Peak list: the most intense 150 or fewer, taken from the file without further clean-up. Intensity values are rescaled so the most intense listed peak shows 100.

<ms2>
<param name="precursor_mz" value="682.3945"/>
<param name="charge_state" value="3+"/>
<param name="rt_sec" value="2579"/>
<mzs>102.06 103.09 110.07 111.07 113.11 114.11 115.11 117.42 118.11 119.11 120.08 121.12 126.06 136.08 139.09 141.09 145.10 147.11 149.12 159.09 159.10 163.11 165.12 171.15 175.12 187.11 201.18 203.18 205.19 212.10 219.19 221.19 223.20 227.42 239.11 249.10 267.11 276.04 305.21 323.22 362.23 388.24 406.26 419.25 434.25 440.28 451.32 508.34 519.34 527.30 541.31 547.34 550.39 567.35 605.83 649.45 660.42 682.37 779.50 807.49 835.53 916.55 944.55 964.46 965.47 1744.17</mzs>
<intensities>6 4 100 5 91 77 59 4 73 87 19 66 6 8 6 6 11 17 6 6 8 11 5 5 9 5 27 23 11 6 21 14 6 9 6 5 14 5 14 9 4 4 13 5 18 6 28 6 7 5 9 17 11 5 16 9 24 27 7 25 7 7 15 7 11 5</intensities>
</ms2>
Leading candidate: [iTRAQ8plex]-ELLFHHEWVVK[iTRAQ8plex] [99%]
Modifications: an iTRAQ 8-plex tag on the N-terminus and an iTRAQ 8-plex tag on K11
Calculated mass: 2044.1719 Da
Mass error: -5.0 ppm
Intensity explained: 69%
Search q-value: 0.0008
Source protein: Transportin-1 (TNPO1, A0A452FTN8)
Location: 412-422
Measured neutral mass: 2044.162 Da
Fragment matches:
* 102.06 = imm(E)
* 110.07 = imm(H)
* 111.07 = imm(H)+i
* 113.11 = reporter ion
* 114.11 = reporter ion
* 115.11 = reporter ion
* 118.11 = reporter ion
* 119.11 = reporter ion
* 121.12 = reporter ion
* 159.09 = imm(W)
* 239.11 = internal HE-CO
* 249.10 = internal HE-H2O
* 267.11 = internal HE
* 406.26 = a1
* 434.25 = b1
* 451.32 = y1
* 519.34 = a2
* 541.31 = b6(2+)
* 547.34 = b2
* 550.39 = y2
* 605.83 = b7(2+)
* 649.45 = y3
* 660.42 = b3
* 807.49 = b4
* 835.53 = y4
* 916.55 = a5
* 944.55 = b5

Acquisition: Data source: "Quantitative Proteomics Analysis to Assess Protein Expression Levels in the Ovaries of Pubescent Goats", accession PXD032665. Sampled organism(s): Capra hircus. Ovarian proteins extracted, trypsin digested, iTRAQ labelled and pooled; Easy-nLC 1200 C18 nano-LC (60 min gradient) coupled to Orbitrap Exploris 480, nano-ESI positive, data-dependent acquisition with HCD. Sample conditions: strain: Anhui white goat; material: ovary; itraq mix: prepubertal and pubertal ovaries. Peptides were generated by digestion with trypsin.